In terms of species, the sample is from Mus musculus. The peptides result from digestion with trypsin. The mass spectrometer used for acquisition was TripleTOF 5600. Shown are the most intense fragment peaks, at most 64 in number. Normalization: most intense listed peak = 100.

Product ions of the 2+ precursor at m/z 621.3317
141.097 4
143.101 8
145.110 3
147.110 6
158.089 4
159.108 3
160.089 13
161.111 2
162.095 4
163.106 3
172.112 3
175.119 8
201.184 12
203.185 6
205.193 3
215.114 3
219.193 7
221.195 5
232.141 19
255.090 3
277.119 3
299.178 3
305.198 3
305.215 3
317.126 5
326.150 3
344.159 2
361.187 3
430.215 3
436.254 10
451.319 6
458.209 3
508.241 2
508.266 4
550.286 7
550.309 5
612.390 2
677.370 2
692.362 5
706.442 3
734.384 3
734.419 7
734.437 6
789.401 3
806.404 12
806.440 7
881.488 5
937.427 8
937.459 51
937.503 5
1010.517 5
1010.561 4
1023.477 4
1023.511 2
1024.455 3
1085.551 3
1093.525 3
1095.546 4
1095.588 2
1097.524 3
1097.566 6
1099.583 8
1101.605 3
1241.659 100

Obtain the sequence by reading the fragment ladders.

Converting the precursor at m/z 621.3317 (2+) to neutral mass gives 1240.649 Da.

y ladder as read from the C-terminus, with water plus a proton (19.018) as the base:
y1 175.119: +156.101 = R
y2 232.141: +57.022 = G
y3 361.187: +129.046 = E
y? 692.362: +331.175 = unidentified residues
y? 806.404: +114.042 = N
What is left from the last y ion to MH+: 435.25 = M with the terminal +304.21

We read the b series from the N-terminus, starting from a proton (1.007):
b1 436.254: +435.247 = M with the terminal +304.21
b2 550.286: +114.032 = N
b4 734.419: +184.133 = a mass that would fit A + L/I
b5 881.488: +147.069 = F
b6 1010.517: +129.029 = E
End of the b ladder to MH+ - H2O: 213.13 = a mass that would fit G + R, or N + V

Result: (itraq8)-MN[184.133 Da]FEGR, incomplete where a mass is shown.

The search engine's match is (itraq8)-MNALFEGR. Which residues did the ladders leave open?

- AL: calculated 184.121, observed 184.133
The peptide's calculated mass is 1240.654 Da.

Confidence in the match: near certain, 99%
Identified fragments: precursor at 1241.659 | y2 at 232.141 | y7 at 806.404 | b1 at 436.254 | y1 at 175.119 | b2 at 550.286 | b4 at 734.419 | b5 at 881.488 | y6 at 692.362 | b6 at 1010.517 | y2-NH3 at 215.114 | y3 at 361.187 | y7-NH3 at 789.401 | intact tag at 305.215 | y3-NH3 at 344.159